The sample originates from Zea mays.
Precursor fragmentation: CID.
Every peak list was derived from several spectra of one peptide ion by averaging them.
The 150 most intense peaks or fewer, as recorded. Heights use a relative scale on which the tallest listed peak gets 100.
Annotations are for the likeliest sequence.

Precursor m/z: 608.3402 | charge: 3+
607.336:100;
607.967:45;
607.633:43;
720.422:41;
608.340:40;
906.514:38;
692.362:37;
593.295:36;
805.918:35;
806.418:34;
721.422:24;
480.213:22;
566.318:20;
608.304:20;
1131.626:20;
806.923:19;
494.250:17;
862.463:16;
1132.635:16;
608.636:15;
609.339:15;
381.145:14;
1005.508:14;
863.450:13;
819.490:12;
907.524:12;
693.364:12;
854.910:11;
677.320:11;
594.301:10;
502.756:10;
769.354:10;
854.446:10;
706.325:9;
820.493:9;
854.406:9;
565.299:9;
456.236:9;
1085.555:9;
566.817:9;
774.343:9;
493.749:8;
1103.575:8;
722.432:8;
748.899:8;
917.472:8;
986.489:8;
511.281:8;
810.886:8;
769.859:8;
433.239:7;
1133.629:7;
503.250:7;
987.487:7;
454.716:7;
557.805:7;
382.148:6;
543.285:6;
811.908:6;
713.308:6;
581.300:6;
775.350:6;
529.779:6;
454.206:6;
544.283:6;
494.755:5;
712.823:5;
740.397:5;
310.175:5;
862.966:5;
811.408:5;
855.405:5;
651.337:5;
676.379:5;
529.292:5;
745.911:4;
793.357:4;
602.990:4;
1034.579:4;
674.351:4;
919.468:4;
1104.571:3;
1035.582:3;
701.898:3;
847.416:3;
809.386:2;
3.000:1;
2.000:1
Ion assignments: 310.175: y2 +YK, 720.422: y6, 819.490: y7 +V, 906.514: y8 +S, 1034.579: y9 +Q, 1131.626: y10 +P, 566.318: y10(2+), 748.899: y13(2+) +EHV, 805.918: y14(2+) +N, 862.463: y15(2+) +I, 456.236: b4, 593.295: b5 +H, 692.362: b6 +V, 917.472: b8 +PQ, 502.756: b9(2+) +S, 1103.575: b10 +V, 557.805: y10-NH3(2+), 740.397: y13-NH3(2+), 674.351: b6-H2O, 986.489: b9-H2O, 493.749: b9-H2O(2+), 494.250: b9-NH3(2+), 1085.555: b10-H2O, 543.285: b10-H2O(2+), 565.299: a5, 608.340: precursor(3+), 381.145: internal NEH, 480.213: internal NEHV, 382.148: internal NEH 13C, 494.755: b9-NH3(2+) 13C, 503.250: b9(2+) 13C, 566.817: y10(2+) 13C, 594.301: b5 13C, 693.364: b6 13C, 721.422: y6 13C, 722.432: y6 13C2, 806.418: y14(2+) 13C, 806.923: y14(2+) 13C2, 820.493: y7 13C, 862.966: y15(2+) 13C, 907.524: y8 13C, 987.487: b9-H2O 13C, 1035.582: y9 13C, 1104.571: b10 13C, 1132.635: y10 13C, 1133.629: y10 13C2
Candidate sequences:
1. VINEHVPQSVLPSLYK, probability 99%
Chemical formula: C84H135N21O24; Calculated mass: 1821.9989 Da; Share of listed intensity explained: 59%